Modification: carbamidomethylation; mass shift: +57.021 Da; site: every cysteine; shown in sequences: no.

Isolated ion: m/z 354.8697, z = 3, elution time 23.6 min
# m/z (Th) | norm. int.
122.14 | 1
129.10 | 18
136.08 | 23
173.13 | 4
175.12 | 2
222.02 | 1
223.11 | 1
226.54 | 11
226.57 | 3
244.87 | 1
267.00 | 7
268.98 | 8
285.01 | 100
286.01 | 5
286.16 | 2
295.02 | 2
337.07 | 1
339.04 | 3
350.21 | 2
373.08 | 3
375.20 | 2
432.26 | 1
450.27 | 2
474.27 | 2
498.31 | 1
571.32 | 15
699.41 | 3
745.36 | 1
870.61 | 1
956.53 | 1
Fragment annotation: y1 = 175.12 | y3 = 375.20 | y4 = 474.27 | y5 = 571.32 | y5²⁺ = 286.16 | y6 = 699.41 | y6²⁺ = 350.21 | y8²⁺ = 450.27 | a2 = 223.11 | imm. Y = 136.08
ID: YSLKPVAER (99%)
Modifications: none
Calculated mass: 1061.5869 Da
Explained intensity: 23%
Bonds covered: 6 of 8
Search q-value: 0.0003
Protein: Phosphoglycerate kinase (pgk, H9UA74)
Taxon: Fervidobacterium pennivorans
Order not shown by the fragments: S2-L3, A7-E8

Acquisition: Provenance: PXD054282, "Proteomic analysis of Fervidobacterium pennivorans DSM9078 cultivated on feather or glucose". The sample derives from Fervidobacterium pennivorans DSM 9078. Recorded for this sample: strain: DSM 9078; genome: CP003260. Protease: trypsin. Instrument of acquisition: Orbitrap Exploris 480.